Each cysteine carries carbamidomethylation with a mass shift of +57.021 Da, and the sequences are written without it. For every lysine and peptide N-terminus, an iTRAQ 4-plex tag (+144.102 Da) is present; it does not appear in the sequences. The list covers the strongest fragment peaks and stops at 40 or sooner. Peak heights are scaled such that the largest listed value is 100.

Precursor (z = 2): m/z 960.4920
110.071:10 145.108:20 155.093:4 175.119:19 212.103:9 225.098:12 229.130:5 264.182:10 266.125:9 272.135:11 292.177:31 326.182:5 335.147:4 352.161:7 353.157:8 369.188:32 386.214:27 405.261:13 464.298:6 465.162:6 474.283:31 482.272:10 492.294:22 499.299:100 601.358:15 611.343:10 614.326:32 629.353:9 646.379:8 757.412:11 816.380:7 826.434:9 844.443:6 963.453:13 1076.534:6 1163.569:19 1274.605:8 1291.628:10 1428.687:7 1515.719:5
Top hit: FLSHQSIFSDDLPNR
Reliability: very high, 99%
PTMs: only the fixed ones
Backbone bonds with an ion: 12 of 14
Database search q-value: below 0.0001
From protein: Flavin-containing monooxygenase (Gm4846, B2RWH8)
Location: 278-292
Observed mass: 1918.969 Da
Fragment assignments:
110.071 10 immonium H
145.108 20 intact tag
155.093 4 unknown
175.119 19 y1+
212.103 9 internal-PN
225.098 12 internal-SH
229.130 5 unknown
264.182 10 a1+
266.125 9 internal-HQ
272.135 11 y2-NH3+
292.177 31 b1+
326.182 5 unknown
335.147 4 internal-SHQ-H2O
352.161 7 unknown
353.157 8 internal-SHQ
369.188 32 y3-NH3+
386.214 27 y3+
405.261 13 b2+
464.298 6 a3+
465.162 6 internal-FSDD
474.283 31 b3-H2O+
482.272 10 y4-NH3+
492.294 22 b3+
499.299 100 y4+
601.358 15 a4+
611.343 10 b4-H2O+
614.326 32 y5+
629.353 9 b4+
646.379 8 unknown
757.412 11 b5+
816.380 7 y7+
826.434 9 b6-H2O+
844.443 6 b6+
963.453 13 y8+
1076.534 6 y9+
1163.569 19 y10+
1274.605 8 y11-NH3+
1291.628 10 y11+
1428.687 7 y12+
1515.719 5 y13+

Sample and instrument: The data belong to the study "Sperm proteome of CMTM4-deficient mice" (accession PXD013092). organism=Mus musculus. Experimental condition: material: sperm; itraq mix: Cmtm4 knockout and wild type. enzyme=trypsin. Instrument: Q Exactive.